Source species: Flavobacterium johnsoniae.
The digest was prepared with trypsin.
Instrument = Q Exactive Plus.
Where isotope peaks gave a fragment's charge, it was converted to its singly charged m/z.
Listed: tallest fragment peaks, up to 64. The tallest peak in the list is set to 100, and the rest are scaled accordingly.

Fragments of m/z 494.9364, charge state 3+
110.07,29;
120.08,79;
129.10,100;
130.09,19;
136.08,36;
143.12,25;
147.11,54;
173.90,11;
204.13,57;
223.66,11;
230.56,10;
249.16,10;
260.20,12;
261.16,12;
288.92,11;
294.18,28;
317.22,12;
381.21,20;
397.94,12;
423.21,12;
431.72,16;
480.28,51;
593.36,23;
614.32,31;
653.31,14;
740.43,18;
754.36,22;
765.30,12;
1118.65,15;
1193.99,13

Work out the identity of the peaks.
- immonium F, 120.08
- y1-H2O, 129.10
- y1-NH3, 130.09
- immonium Y, 136.08
- y1, 147.11
- y2, 204.13
- internal FI, 261.16
- y3, 317.22
- y4, 480.28
- y5, 593.36
- b5, 614.32
- y6, 740.43

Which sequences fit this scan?
RKDVDEFIYIGK (near certain, 99%)

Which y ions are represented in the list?
y1, y2, y3, y4, y5 and y6.